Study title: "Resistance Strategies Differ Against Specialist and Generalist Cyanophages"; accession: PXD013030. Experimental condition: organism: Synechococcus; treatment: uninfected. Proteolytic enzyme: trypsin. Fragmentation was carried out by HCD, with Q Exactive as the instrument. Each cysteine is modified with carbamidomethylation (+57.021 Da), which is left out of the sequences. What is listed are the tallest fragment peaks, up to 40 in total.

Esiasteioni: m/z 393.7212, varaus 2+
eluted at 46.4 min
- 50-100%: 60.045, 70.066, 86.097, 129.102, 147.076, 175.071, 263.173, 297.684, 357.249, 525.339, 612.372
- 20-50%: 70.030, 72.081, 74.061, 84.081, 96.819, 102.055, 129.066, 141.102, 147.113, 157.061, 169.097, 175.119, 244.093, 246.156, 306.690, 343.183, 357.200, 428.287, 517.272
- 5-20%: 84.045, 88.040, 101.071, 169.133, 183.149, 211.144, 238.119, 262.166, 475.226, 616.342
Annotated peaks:
mz,ion
70.066,imm(P)
357.249,y3
147.076,a2
60.045,a1
525.339,y5
263.173,y5^2
86.097,imm(L/I)
297.684,y6-18^2
129.102,y1-18
175.071,b2
612.372,y6
244.093,b3-18
157.061,b2-18
147.113,y1
428.287,y4
169.097,int(PA)
84.081,imm(K-17)
306.690,y6^2
141.102,int(PA-28)
183.149,int(PL-28)
211.144,int(PL)
Potential peptides: {"SSSPAPLK": "99%"}
Molecular formula: C34H59N9O12
Matched intensity: 71%
Precursor neutral mass: 785.428 Da